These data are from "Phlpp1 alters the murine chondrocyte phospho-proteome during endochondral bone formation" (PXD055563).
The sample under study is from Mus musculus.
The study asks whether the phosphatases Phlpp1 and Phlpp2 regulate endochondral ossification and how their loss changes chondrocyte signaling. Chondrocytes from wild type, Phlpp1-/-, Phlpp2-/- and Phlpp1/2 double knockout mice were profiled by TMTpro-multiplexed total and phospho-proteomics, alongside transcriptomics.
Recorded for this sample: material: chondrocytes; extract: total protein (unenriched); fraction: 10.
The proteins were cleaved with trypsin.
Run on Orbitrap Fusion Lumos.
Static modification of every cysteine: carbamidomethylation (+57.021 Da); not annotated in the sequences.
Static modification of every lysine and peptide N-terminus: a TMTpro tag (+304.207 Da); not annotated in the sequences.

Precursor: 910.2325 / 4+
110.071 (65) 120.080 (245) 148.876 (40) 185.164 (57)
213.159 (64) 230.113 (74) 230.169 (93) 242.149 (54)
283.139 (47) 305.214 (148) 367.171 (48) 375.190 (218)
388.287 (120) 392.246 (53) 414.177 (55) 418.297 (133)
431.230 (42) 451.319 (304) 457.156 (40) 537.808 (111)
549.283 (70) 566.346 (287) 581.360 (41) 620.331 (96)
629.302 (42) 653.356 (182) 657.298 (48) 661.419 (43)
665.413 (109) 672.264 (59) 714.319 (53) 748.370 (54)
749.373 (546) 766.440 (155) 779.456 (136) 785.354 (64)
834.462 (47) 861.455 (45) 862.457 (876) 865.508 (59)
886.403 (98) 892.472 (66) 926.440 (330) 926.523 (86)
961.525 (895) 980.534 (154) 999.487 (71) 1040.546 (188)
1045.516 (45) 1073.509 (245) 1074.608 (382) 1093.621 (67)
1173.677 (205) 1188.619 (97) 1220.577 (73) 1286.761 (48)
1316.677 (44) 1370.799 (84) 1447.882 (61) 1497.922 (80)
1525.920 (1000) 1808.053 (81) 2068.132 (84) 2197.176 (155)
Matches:
1. SFNIVDIKPANMEELTEVITAAEFHPN 99%
Calculated monoisotopic mass: 3636.8995 Da; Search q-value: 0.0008; Species: Mus musculus; Neutral mass: 3636.901 Da; Residues whose order the peaks leave open: F2-N3, P9-N11, M12-E13, L15-V18, A22-F24, P26-N27
Explained peaks: 230.113: y2 +PN, 367.171: y3 +H, 714.319: y6 +AEF, 785.354: y7 +A, 886.403: y8 +T, 999.487: y9 +I, 392.246: b1 +S, 653.356: b3 +FN, 766.440: b4 +I, 865.508: b5 +V, 980.534: b6 +D, 1093.621: b7 +I, 1525.920: b8 +K, 1808.053: b11 +PAN, 2068.132: b13 +ME, 2197.176: b14 +E, 1497.922: a8, 283.139: int. PAN, 414.177: int. EFH, 661.419: int. DIK, 672.264: int. PANMEE, 110.071: H immonium, 120.080: F immonium, 305.214: intact tag